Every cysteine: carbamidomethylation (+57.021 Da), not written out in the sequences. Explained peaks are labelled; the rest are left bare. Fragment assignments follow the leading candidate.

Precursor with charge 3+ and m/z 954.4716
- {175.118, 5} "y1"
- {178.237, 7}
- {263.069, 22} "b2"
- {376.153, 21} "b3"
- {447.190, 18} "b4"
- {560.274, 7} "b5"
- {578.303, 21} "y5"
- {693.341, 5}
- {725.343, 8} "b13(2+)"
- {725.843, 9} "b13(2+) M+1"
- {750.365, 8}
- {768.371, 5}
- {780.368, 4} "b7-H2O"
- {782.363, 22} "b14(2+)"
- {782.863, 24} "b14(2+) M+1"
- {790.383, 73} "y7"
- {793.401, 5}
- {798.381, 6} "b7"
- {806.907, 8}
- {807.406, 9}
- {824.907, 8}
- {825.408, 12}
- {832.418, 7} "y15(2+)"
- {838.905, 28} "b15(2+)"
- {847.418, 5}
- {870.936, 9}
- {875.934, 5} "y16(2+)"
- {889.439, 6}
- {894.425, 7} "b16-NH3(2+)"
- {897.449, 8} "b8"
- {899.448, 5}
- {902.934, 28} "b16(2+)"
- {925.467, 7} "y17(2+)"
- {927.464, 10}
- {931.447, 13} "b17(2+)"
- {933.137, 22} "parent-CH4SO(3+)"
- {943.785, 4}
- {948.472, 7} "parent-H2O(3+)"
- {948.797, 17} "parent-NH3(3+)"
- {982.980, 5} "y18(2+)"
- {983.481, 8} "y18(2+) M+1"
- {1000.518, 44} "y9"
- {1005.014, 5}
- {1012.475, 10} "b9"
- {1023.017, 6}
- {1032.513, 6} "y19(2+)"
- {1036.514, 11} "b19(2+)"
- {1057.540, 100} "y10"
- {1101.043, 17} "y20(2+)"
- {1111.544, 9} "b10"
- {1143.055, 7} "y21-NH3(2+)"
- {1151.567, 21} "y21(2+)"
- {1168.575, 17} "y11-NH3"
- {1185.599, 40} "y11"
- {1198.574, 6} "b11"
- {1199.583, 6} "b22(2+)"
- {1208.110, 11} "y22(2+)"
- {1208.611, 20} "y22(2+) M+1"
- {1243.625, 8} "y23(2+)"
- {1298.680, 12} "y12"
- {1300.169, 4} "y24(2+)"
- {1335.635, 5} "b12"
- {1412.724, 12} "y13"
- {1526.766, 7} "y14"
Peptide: DM(ox)LALTHVDVSHNNLQGPIPDNAAFR
Probability: 0.99
Also possible: none found
Modified residues: oxidation on M2
Elemental formula: C123H193N37O40S
Bond coverage: 20 of 25
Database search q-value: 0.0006
Measured neutral mass: 2860.393 Da
Order taken from the database: D1-M2, P18-I19, P20-D21, A23-F25

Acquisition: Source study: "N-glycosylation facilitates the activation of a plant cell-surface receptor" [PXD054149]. Biological source: Arabidopsis thaliana. Proteolysis: trypsin. Instrument: Orbitrap Fusion Lumos, HCD.